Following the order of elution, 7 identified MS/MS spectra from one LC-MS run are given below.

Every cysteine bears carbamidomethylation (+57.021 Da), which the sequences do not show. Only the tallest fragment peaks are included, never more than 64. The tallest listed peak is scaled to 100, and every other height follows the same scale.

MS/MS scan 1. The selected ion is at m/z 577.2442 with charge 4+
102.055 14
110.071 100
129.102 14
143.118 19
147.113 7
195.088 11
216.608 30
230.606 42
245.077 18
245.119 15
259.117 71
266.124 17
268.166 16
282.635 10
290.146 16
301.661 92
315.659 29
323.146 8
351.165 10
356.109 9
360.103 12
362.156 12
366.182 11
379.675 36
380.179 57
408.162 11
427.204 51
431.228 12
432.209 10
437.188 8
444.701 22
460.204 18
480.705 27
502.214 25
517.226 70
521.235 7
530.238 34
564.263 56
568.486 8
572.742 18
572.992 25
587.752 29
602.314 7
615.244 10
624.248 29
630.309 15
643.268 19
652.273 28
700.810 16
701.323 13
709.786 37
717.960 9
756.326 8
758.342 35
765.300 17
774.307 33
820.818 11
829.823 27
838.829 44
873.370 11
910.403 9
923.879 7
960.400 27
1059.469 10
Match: HQGHGIEEDEDVSDGHHHRD 0.99
Calculated monoisotopic mass: 2304.9493 Da; Precursor mass error: -0.7 ppm; Protein match: Sarcoplasmic reticulum histidine-rich calcium-binding protein (HRC, P23327); Species: Homo sapiens
Explained peaks: 290.15 -> y(2), 427.20 -> y(3), 564.26 -> y(4), 282.64 -> y(4)++, 701.32 -> y(5), 351.17 -> y(5)++, 758.34 -> y(6), 379.68 -> y(6)++, 873.37 -> y(7), 437.19 -> y(7)++, 960.40 -> y(8), 480.71 -> y(8)++, 1059.47 -> y(9), 530.24 -> y(9)++, 587.75 -> y(10)++, 652.27 -> y(11)++, 709.79 -> y(12)++, 774.31 -> y(13)++, 838.83 -> y(14)++, 923.88 -> y(16)++, 266.12 -> b(2), 323.15 -> b(3), 460.20 -> b(4), 230.61 -> b(4)++, 517.23 -> b(5), 259.12 -> b(5)++, 630.31 -> b(6), 315.66 -> b(6)++, 380.18 -> b(7)++, 444.70 -> b(8)++, 502.21 -> b(9)++, 624.25 -> b(11)++, 521.24 -> y(9)-H2O++, 643.27 -> y(11)-H2O++, 765.30 -> y(13)-H2O++, 829.82 -> y(14)-H2O++, 615.24 -> b(11)-H2O++, 432.21 -> a(4), 602.31 -> a(6), 572.74 -> parent-H2O++++, 572.99 -> parent-NH3++++, 195.09 -> int GH, 245.08 -> int ED, 360.10 -> int DED, 431.23 -> int HHR, 102.06 -> Imm-E, 110.07 -> Imm-H

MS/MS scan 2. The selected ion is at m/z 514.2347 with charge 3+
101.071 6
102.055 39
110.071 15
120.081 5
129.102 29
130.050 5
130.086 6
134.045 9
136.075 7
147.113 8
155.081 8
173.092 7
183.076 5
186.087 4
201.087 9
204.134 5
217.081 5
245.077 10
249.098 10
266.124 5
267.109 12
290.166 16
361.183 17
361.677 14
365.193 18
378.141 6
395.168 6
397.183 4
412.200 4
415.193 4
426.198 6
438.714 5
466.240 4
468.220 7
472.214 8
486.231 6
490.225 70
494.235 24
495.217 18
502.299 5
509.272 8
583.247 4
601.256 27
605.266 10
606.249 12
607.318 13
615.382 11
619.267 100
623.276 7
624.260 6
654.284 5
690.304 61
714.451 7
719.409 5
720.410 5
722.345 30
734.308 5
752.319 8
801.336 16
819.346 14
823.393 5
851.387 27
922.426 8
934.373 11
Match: VQHELDEAEERAD 0.99
Calculated monoisotopic mass: 1539.6801 Da; Precursor mass error: +1.4 ppm
Explained peaks: 134.05 -> y(1), 361.18 -> y(3), 490.23 -> y(4), 619.27 -> y(5), 690.30 -> y(6), 819.35 -> y(7), 934.37 -> y(8), 365.19 -> b(3), 494.24 -> b(4), 607.32 -> b(5), 722.35 -> b(6), 361.68 -> b(6)++, 851.39 -> b(7), 426.20 -> b(7)++, 922.43 -> b(8), 472.21 -> y(4)-H2O, 601.26 -> y(5)-H2O, 801.34 -> y(7)-H2O, 466.24 -> a(4), 823.39 -> a(7), 173.09 -> int EA-CO, 183.08 -> int EA-H2O, 201.09 -> int EA, 217.08 -> int DE-CO, 245.08 -> int DE, 249.10 -> int HE-H2O, 266.12 -> int QH, 267.11 -> int HE, 395.17 -> int QHE, 397.18 -> int EER-H2O, 415.19 -> int EER, 486.23 -> int AEER, 495.22 -> int HELD, 101.07 -> Imm-Q, 102.06 -> Imm-E, 110.07 -> Imm-H

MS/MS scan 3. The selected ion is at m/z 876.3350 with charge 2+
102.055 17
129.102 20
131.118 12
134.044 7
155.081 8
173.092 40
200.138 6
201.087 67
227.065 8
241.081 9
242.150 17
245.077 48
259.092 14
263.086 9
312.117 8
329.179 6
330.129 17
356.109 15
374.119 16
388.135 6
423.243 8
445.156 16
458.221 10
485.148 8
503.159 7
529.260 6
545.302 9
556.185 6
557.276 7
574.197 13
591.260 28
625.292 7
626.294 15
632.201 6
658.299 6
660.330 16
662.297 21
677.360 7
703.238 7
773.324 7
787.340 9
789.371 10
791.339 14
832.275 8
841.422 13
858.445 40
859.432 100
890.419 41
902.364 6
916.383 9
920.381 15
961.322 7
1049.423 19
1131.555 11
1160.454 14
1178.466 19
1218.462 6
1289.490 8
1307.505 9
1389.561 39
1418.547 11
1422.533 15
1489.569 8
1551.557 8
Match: AEEDEEEEEAKEAED 0.99
Calculated monoisotopic mass: 1750.6541 Da; Precursor mass error: +0.8 ppm; Protein match: Troponin T, cardiac muscle (TNNT2, P45379); Species: Homo sapiens
Explained peaks: 134.04 -> y(1), 263.09 -> y(2), 591.26 -> y(5), 662.30 -> y(6), 791.34 -> y(7), 920.38 -> y(8), 1049.42 -> y(9), 1178.47 -> y(10), 1307.51 -> y(11), 1422.53 -> y(12), 201.09 -> b(2), 330.13 -> b(3), 445.16 -> b(4), 574.20 -> b(5), 703.24 -> b(6), 832.28 -> b(7), 961.32 -> b(8), 1289.49 -> b(11), 1418.55 -> b(12), 1489.57 -> b(13), 245.08 -> y(2)-H2O, 773.32 -> y(7)-H2O, 902.36 -> y(8)-H2O, 1160.45 -> y(10)-H2O, 312.12 -> b(3)-H2O, 556.19 -> b(5)-H2O, 173.09 -> a(2), 200.14 -> int AK, 241.08 -> int EE-H2O, 259.09 -> int EE, 329.18 -> int EAK, 356.11 -> int EED-H2O, 374.12 -> int EED, 388.14 -> int EEE, 458.22 -> int EEAK, 503.16 -> int EEDE, 102.06 -> Imm-E

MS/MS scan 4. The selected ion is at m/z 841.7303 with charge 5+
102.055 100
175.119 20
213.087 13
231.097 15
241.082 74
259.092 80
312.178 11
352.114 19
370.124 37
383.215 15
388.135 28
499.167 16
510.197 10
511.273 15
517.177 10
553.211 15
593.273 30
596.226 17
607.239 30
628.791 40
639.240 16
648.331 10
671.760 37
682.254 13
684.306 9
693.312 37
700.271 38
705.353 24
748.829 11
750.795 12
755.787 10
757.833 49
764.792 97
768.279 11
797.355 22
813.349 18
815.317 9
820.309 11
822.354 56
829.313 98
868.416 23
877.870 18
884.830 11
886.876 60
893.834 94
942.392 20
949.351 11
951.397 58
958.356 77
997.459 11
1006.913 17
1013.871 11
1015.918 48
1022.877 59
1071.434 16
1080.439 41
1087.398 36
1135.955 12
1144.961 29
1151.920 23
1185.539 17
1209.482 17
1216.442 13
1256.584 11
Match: HGHRGHDGEDDEGEEEEEEEEEEEEASTEYGHQAHR isolated at M+1 0.99
Calculated monoisotopic mass: 4202.6102 Da; Protein match: Sarcoplasmic reticulum histidine-rich calcium-binding protein (HRC, P23327); Species: Homo sapiens
Explained peaks: 175.12 -> y(1), 312.18 -> y(2), 383.22 -> y(3), 511.27 -> y(4), 648.33 -> y(5), 705.35 -> y(6), 868.42 -> y(7), 997.46 -> y(8), 1185.54 -> y(10), 593.27 -> y(10)++, 1256.58 -> y(11), 628.79 -> y(11)++, 693.31 -> y(12)++, 757.83 -> y(13)++, 822.35 -> y(14)++, 886.88 -> y(15)++, 951.40 -> y(16)++, 1015.92 -> y(17)++, 1080.44 -> y(18)++, 1144.96 -> y(19)++, 1209.48 -> y(20)++, 797.36 -> b(7), 607.24 -> b(11)++, 671.76 -> b(12)++, 700.27 -> b(13)++, 764.79 -> b(14)++, 510.20 -> b(14)+++, 829.31 -> b(15)++, 553.21 -> b(15)+++, 893.83 -> b(16)++, 596.23 -> b(16)+++, 958.36 -> b(17)++, 639.24 -> b(17)+++, 1022.88 -> b(18)++, 682.25 -> b(18)+++, 1087.40 -> b(19)++, 1151.92 -> b(20)++, 768.28 -> b(20)+++, 1216.44 -> b(21)++, 684.31 -> y(12)-H2O++, 748.83 -> y(13)-H2O++, 813.35 -> y(14)-H2O++, 877.87 -> y(15)-H2O++, 942.39 -> y(16)-H2O++, 1006.91 -> y(17)-H2O++, 1071.43 -> y(18)-H2O++, 1135.96 -> y(19)-H2O++, 755.79 -> b(14)-H2O++, 820.31 -> b(15)-H2O++, 884.83 -> b(16)-H2O++, 949.35 -> b(17)-H2O++, 1013.87 -> b(18)-H2O++, 213.09 -> int TE-H2O, 231.10 -> int TE, 241.08 -> int EE-H2O, 259.09 -> int EE, 370.12 -> int EEE-H2O, 388.14 -> int EEE, 517.18 -> int EEEE, 102.06 -> Imm-E

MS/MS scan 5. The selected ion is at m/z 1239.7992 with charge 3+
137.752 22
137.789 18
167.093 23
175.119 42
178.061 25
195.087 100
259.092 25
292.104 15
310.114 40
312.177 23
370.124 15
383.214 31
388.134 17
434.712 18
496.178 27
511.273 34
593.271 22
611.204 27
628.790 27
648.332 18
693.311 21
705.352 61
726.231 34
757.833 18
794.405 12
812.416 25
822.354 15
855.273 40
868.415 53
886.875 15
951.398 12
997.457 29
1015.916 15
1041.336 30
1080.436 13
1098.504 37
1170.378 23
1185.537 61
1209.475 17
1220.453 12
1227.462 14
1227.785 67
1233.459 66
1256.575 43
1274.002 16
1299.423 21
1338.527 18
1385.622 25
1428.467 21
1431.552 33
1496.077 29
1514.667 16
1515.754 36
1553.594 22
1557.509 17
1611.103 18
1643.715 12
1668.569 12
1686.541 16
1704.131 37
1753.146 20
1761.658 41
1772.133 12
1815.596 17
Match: GHDGEDDEGEEEEEEEEEEEEASTEYGHQAHR isolated at M+1 0.99
Calculated monoisotopic mass: 3715.3698 Da; Protein match: Sarcoplasmic reticulum histidine-rich calcium-binding protein (HRC, P23327); Species: Homo sapiens
Explained peaks: 175.12 -> y(1), 312.18 -> y(2), 383.21 -> y(3), 511.27 -> y(4), 648.33 -> y(5), 705.35 -> y(6), 868.42 -> y(7), 434.71 -> y(7)++, 997.46 -> y(8), 1098.50 -> y(9), 1185.54 -> y(10), 593.27 -> y(10)++, 1256.58 -> y(11), 628.79 -> y(11)++, 1385.62 -> y(12), 693.31 -> y(12)++, 1514.67 -> y(13), 757.83 -> y(13)++, 1643.72 -> y(14), 822.35 -> y(14)++, 886.88 -> y(15)++, 951.40 -> y(16)++, 1015.92 -> y(17)++, 1080.44 -> y(18)++, 1209.48 -> y(20)++, 1274.00 -> y(21)++, 1338.53 -> y(22)++, 1431.55 -> y(24)++, 1496.08 -> y(25)++, 1553.59 -> y(26)++, 1611.10 -> y(27)++, 1704.13 -> y(29)++, 1761.66 -> y(30)++, 1220.45 -> y(31)+++, 195.09 -> b(2), 310.11 -> b(3), 496.18 -> b(5), 611.20 -> b(6), 726.23 -> b(7), 855.27 -> b(8), 1041.34 -> b(10), 1170.38 -> b(11), 1299.42 -> b(12), 1428.47 -> b(13), 1557.51 -> b(14), 1686.54 -> b(15), 1815.60 -> b(16), 1753.15 -> y(30)-NH3++, 292.10 -> b(3)-H2O, 167.09 -> a(2), 1233.46 -> parent-H2O+++, 259.09 -> int EE, 370.12 -> int EEE-H2O, 388.13 -> int EEE

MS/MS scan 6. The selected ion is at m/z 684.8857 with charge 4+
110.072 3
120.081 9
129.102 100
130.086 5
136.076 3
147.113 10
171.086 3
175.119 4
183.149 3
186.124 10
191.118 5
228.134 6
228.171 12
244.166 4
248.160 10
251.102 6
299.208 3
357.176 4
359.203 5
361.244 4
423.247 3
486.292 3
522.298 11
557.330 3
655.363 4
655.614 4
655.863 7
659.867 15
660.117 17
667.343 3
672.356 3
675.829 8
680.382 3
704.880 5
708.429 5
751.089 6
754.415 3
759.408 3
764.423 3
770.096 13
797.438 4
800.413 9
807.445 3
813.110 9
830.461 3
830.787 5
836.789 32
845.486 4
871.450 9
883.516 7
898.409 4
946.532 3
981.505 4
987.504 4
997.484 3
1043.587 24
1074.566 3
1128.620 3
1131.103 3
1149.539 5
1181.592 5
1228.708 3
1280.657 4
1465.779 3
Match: VKAEGPGLNRTGVEVGKPTHFTVLTK isolated at M+1 0.99
Calculated monoisotopic mass: 2734.5130 Da; Protein match: Filamin-C (FLNC, Q14315); Species: Homo sapiens
Explained peaks: 147.11 -> y(1), 248.16 -> y(2), 361.24 -> y(3), 708.43 -> y(6), 845.49 -> y(7), 423.25 -> y(7)++, 946.53 -> y(8), 1043.59 -> y(9), 522.30 -> y(9)++, 1228.71 -> y(11), 751.09 -> y(21)+++, 770.10 -> y(22)+++, 813.11 -> y(23)+++, 836.79 -> y(24)+++, 659.87 -> y(25)++++, 228.17 -> b(2), 299.21 -> b(3), 704.88 -> b(14)++, 754.42 -> b(15)++, 759.41 -> b(22)+++, 129.10 -> y(1)-H2O, 130.09 -> y(1)-NH3, 680.38 -> parent-NH3++++, 110.07 -> Imm-H, 120.08 -> Imm-F, 660.12 -> y(25)++++ isotope

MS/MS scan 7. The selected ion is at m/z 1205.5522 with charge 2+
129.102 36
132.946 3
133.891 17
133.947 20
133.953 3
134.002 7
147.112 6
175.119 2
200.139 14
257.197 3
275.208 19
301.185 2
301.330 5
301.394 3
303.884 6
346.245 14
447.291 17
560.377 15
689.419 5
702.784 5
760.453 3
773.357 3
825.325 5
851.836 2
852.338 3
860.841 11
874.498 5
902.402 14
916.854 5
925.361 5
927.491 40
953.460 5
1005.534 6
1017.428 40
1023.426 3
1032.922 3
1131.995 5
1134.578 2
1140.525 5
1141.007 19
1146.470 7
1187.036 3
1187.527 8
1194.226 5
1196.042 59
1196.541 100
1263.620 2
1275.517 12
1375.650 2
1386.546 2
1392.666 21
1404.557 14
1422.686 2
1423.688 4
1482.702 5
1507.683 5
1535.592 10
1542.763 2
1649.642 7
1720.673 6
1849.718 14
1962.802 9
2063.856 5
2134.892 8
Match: EMNERLEDEEEMNAELTAKK isolated at M+1 0.99
Calculated monoisotopic mass: 2408.0836 Da
Explained peaks: 147.11 -> y(1), 275.21 -> y(2), 346.25 -> y(3), 447.29 -> y(4), 560.38 -> y(5), 689.42 -> y(6), 760.45 -> y(7), 874.50 -> y(8), 1005.53 -> y(9), 1134.58 -> y(10), 1263.62 -> y(11), 1392.67 -> y(12), 1507.68 -> y(13), 953.46 -> y(16)++, 1140.53 -> y(19)++, 773.36 -> b(6), 902.40 -> b(7), 1017.43 -> b(8), 1146.47 -> b(9), 1275.52 -> b(10), 1404.56 -> b(11), 702.78 -> b(11)++, 1535.59 -> b(12), 1649.64 -> b(13), 825.33 -> b(13)++, 1720.67 -> b(14), 860.84 -> b(14)++, 1849.72 -> b(15), 925.36 -> b(15)++, 1962.80 -> b(16), 2063.86 -> b(17), 2134.89 -> b(18), 1132.00 -> b(19)++, 129.10 -> y(1)-H2O, 257.20 -> y(2)-H2O, 1375.65 -> y(12)-NH3, 1386.55 -> b(11)-H2O, 851.84 -> b(14)-H2O++, 852.34 -> b(14)-NH3++, 916.85 -> b(15)-NH3++, 1023.43 -> b(17)-H2O++, 1196.04 -> parent-H2O++, 1196.54 -> parent-NH3++, 200.14 -> int AK, 301.19 -> int TAK

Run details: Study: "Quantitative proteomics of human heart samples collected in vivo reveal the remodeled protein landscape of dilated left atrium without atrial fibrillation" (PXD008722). Derived from Homo sapiens. The sample: material: right atrium biopsy; clinical group: mitral valve regurgitation; fraction: 5. The protein sample was treated with trypsin for digestion. MS instrument: Q Exactive | fragmentation: HCD.